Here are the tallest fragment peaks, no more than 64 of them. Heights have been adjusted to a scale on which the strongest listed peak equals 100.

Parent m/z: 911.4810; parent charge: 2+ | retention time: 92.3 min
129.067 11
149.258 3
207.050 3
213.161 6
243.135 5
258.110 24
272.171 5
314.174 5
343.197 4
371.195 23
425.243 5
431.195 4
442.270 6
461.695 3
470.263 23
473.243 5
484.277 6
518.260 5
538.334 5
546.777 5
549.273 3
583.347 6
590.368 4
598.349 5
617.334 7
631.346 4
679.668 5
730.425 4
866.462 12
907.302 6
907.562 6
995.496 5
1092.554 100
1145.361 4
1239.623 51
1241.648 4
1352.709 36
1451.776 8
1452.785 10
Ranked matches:
- GAELVLFPEGFIGGYPR (confidence 99%)
Modified residues: none; Elemental formula: C87H128N20O23; Calculated monoisotopic mass: 1820.9461 Da; Explained intensity: 81%; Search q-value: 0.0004; Residues the ladder does not order: G1-A2, G10-Y15, P16-R17
Peak annotations:
ion	m/z
b2	129.067
internal LV	213.161
internal EL	243.135
b3	258.110
y2	272.171
internal AEL	314.174
a4	343.197
b4	371.195
internal FPEG	431.195
a5	442.270
b5	470.263
y10++	546.777
b6	583.347
b7	730.425
y8	866.462
y9	995.496
y10	1092.554
y11	1239.623
y12	1352.709
y13	1451.776
y13 isotope	1452.785

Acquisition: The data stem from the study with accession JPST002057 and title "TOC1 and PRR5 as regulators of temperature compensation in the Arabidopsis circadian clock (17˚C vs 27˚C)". This one is from Arabidopsis thaliana. The study asks how the Arabidopsis circadian clock keeps a near-24 h period across ambient temperatures, focusing on the clock repressors TOC1 and PRR5 and their temperature-dependent ubiquitination and degradation by the E3 ligase LKP2. The enzyme used for digestion was trypsin. Data were collected with HCD fragmentation on Orbitrap Exploris 480.